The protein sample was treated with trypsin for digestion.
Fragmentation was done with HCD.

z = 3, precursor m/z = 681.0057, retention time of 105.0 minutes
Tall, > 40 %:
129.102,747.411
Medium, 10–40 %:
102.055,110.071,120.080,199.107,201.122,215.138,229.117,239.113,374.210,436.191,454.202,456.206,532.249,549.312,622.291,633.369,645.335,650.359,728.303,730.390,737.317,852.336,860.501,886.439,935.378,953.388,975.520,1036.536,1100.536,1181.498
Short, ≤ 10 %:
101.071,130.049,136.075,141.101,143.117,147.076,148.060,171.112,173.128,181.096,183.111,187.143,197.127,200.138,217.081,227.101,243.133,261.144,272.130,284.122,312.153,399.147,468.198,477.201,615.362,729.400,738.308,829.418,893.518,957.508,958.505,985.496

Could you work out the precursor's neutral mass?
The expression (m/z − 1.00728) × 3 evaluates to 2039.995 Da.

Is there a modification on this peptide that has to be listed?
None.

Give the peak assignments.
y4 549.312, y5 650.359, y6 747.411, y6 2+ 374.210, y7 860.501, y8 975.520, b2 239.113, b4 454.202, b6 622.291, b7 737.317, b8 852.336, b9 953.388, b9 2+ 477.201, b11 1181.498, y6-H2O 729.400, y6-NH3 730.390, y8-H2O 957.508, b4-H2O 436.191, b9-H2O 935.378, b9-H2O 2+ 468.198, int(PT-CO) 171.112, int(PT-H2O) 181.096, int(TL-CO) 187.143, int(TL-H2O) 197.127, int(PT) 199.107, int(LD-CO) 201.122, int(TL) 215.138, int(DT) 217.081, int(LD) 229.117, int(PAD) 284.122, int(PADD) 399.147, int(PTFLR) 615.362, immonium Q 101.071, immonium H 110.071, immonium F 120.080

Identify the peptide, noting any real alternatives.
HTSQPADDTLDIPTFLRN (99%)

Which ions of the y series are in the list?
y4, y5, y6, y7 and y8.

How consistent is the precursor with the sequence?
We calculate m/z 681.0044, so the error is +2.0 ppm.

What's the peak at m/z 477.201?
At m/z 477.201: b9 2+, corresponding to the first 9 residues (HTSQPADDT), charge 2+.

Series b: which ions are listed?
b2, b4, b6, b7, b8, b9 and b11.